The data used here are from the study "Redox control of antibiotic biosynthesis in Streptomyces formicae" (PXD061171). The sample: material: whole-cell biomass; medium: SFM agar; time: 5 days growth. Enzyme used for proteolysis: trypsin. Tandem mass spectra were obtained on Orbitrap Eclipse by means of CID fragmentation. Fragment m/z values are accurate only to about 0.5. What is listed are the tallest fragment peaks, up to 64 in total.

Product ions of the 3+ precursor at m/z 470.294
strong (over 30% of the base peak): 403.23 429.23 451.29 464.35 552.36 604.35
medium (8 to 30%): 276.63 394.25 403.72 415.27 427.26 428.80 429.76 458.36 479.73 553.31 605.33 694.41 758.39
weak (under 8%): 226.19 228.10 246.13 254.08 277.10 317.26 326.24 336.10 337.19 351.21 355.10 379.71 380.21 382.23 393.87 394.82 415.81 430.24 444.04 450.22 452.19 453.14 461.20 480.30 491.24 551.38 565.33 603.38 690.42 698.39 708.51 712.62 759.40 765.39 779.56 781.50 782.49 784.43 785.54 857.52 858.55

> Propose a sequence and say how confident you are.
[TMTpro]-GELPGVTK[TMTpro] (prob. 0.99)

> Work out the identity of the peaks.
ion	m/z
y1^2	226.19
y2^2	276.63
y3^2	326.24
b4^2	351.21
b5^2	379.71
y5-H2O^2	394.25
y5^2	403.23
b6^2	429.23
y1	451.29
y1 iso1	452.19
parent-H2O^3	464.35
b7^2	479.73
y2	552.36
y2 iso1	553.31
b3	604.35
b3 iso1	605.33
y4	708.51
b5	758.39
b5 iso1	759.40
b6	857.52
b6 iso1	858.55